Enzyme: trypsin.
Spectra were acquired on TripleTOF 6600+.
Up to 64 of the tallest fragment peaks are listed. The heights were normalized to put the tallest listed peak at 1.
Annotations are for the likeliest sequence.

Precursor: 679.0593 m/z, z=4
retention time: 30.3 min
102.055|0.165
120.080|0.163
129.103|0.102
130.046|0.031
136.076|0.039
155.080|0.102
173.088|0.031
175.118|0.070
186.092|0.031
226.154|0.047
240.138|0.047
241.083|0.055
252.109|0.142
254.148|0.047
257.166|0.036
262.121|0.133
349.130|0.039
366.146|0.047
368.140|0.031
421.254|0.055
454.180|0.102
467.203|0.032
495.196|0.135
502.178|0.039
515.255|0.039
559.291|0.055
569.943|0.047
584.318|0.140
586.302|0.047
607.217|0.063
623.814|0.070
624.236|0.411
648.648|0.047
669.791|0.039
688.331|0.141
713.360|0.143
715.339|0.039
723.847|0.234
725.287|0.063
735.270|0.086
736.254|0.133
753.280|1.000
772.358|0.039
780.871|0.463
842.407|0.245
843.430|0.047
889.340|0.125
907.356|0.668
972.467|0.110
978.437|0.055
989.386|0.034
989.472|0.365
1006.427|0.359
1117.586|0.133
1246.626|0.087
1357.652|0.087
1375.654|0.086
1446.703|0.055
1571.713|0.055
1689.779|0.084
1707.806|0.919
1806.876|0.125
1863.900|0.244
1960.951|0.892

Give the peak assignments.
imm E (102.055); imm F (120.080); imm Y (136.076); internal-PG (155.080); y1+ (175.118); b2+ (252.109); internal-PGV (254.148); internal-FN (262.121); b3-NH3+ (349.130); b3+ (366.146); b6-H2O++ (368.140); y3+ (421.254); b8++ (454.180); a4+ (467.203); b4+ (495.196); internal-NEEE (502.178); y8++ (559.291); y13+++ (569.943); y4+ (584.318); internal-PGVFNA (586.302); b5-NH3+ (607.217); y9++ (623.814); b5+ (624.236); b12++ (669.791); y10++ (688.331); y5+ (713.360); y11-NH3++ (715.339); y11++ (723.847); a6+ (725.287); b6-H2O+ (735.270); b6-NH3+ (736.254); b6+ (753.280); y12-NH3++ (772.358); y12++ (780.871); y6+ (842.407); b8-H2O+ (889.340); b8+ (907.356); y16-NH3++ (972.467); b9-NH3+ (989.386); y7+ (989.472); b9+ (1006.427); y8+ (1117.586); y9+ (1246.626); y10-H2O+ (1357.652); y10+ (1375.654); y11+ (1446.703); y13-H2O+ (1689.779); y13+ (1707.806); y14+ (1806.876); y15+ (1863.900); y16+ (1960.951)

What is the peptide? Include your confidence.
NHNEEEPGVFNAEEKFEEYFVR
Match confidence: confident

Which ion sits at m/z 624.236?
m/z 624.236 is due to b5+, that is, the first 5 residues (NHNEE), charge 1+.

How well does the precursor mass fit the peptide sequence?
That is an error of -0.4 ppm, since the calculated m/z is 679.0596.